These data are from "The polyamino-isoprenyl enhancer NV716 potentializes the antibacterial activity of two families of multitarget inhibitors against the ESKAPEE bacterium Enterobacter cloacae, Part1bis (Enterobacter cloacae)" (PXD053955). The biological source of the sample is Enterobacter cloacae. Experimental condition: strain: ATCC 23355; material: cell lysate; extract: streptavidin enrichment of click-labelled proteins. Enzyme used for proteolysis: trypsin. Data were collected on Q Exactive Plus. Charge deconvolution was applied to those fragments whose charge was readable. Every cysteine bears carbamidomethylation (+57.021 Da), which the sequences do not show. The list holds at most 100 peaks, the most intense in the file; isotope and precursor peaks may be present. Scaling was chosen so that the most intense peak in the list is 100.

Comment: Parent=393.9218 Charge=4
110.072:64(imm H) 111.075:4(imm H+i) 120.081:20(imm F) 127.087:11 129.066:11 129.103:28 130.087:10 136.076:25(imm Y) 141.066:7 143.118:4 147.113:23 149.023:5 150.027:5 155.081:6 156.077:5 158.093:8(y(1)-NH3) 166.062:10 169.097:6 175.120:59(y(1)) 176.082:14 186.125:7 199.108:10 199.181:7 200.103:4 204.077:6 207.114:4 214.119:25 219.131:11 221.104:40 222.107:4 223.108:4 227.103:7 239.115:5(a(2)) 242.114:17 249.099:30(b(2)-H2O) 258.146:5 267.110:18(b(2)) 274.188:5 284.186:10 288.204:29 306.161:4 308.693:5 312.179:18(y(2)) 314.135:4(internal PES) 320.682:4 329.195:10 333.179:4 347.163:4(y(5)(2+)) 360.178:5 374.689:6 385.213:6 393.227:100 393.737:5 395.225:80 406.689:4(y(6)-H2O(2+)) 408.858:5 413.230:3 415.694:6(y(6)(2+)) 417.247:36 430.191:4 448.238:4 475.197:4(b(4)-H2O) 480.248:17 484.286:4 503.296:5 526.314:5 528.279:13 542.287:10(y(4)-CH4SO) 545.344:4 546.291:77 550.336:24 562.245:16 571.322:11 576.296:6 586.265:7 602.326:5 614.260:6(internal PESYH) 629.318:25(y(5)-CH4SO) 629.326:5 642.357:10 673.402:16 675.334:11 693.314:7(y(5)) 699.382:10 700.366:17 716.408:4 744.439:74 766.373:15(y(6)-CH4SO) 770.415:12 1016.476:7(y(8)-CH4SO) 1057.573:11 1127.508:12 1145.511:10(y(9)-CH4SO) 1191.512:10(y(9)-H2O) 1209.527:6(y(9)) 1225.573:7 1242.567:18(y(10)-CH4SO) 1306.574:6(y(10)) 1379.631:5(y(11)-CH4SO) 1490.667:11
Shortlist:
1) EHPESYHSFM[Oxidation]HR | secure, 99%
Mods: oxidation on M10
Chemical formula: C68H93N21O21S
Monoisotopic mass: 1571.6576 Da
Intensity explained: 28%
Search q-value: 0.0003
Observed mass: 1571.658 Da
Order not shown by the fragments: E1-H2, E4-Y6, S8-M10